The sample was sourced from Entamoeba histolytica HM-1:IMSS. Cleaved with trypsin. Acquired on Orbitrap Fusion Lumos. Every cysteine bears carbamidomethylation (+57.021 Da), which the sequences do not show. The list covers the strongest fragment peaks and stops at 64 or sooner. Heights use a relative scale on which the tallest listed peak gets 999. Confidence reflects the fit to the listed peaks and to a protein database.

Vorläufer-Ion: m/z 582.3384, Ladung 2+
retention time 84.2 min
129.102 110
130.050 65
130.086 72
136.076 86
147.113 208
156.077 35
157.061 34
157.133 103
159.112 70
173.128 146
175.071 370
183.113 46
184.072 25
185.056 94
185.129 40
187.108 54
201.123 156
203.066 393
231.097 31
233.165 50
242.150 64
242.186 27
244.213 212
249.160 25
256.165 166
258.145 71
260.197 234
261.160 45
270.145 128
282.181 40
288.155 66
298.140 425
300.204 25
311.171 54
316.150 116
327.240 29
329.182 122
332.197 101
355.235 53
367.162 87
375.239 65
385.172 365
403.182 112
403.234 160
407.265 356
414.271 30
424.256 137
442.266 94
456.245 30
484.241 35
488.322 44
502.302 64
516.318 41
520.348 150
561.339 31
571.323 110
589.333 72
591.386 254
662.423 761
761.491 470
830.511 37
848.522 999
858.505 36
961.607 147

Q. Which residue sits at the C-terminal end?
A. K, that is, lysine.

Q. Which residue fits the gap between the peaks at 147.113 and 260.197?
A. That is a gap of 113.084, so it matches leucine or isoleucine (L/I) (residue mass 113.084).

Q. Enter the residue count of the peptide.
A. Peptide length = 11 residues.

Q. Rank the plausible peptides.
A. DSLSVAALFLK (99%)

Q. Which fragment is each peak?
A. y1-H2O 129.102, y1-NH3 130.086, y1 147.113, internal AL-CO 157.133, internal SV-CO 159.112, internal SL-CO 173.128, a2 175.071, internal SL-H2O 183.113, b2-H2O 185.056, internal AL 185.129, internal SV 187.108, internal SL 201.123, b2 203.066, internal LF-CO 233.165, internal VAA 242.150, y2-H2O 242.186, internal AAL 256.165, internal SVA 258.145, y2 260.197, internal LF 261.160, a3 288.155, b3-H2O 298.140, b3 316.150, internal SVAA 329.182, internal ALF 332.197, internal VAAL 355.235, b4-H2O 385.172, b4 403.182, internal AALF 403.234, y3 407.265, b5-H2O 484.241, y4 520.348, y5 591.386, y6 662.423, y7 761.491, y8-H2O 830.511, y8 848.522, y9 961.607

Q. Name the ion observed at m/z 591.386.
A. You are looking at y5 at m/z 591.386, which corresponds to the last 5 residues (ALFLK), charge 1+.

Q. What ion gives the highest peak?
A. The annotation at m/z 848.522 is y8, which stands for the last 8 residues (SVAALFLK), charge 1+.

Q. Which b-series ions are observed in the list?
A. b2, b3 and b4.